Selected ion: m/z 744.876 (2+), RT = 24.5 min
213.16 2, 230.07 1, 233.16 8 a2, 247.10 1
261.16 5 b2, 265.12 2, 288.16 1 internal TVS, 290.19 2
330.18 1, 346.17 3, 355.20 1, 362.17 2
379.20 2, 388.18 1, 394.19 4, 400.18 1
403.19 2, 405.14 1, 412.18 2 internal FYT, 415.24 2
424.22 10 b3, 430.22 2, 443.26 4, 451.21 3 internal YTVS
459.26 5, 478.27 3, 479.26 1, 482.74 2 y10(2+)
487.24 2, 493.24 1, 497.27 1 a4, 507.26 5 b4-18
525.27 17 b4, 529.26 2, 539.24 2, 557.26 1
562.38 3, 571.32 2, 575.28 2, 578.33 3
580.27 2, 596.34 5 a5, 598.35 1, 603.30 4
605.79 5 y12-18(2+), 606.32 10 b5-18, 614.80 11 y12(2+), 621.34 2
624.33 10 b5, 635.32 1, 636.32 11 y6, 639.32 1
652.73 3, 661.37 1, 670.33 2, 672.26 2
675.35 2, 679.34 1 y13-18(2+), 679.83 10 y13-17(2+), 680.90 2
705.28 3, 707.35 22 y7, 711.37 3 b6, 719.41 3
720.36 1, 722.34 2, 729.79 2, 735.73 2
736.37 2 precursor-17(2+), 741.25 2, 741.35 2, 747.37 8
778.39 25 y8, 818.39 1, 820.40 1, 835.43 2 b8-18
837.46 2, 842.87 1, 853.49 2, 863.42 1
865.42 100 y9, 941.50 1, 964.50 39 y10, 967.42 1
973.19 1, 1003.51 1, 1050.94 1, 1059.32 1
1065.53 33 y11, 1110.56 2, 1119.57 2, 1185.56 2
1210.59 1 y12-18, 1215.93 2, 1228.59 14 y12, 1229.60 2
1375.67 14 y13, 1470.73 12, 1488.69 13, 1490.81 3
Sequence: IFYTVSAATTADTK (confident, 99%)
Formula: C67H105N15O23; Calculated mass: 1487.7508 Da; Share of listed intensity explained: 70%; Bond coverage: 8 of 13; From protein: Dipeptidyl-peptidase V (PDIGIT_LOCUS10922, A0A9W4XXH6); Location: 417-430; Measured neutral mass: 1487.737 Da; Order not fixed by the main ion series: T9-K14

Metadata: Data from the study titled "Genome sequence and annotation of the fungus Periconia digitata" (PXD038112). The origin of the sample is Periconia digitata. Experimental condition: strain: Y3 (CNCM I-4278); material: mycelium. Enzymatic digestion was performed using trypsin. Acquired on timsTOF Pro.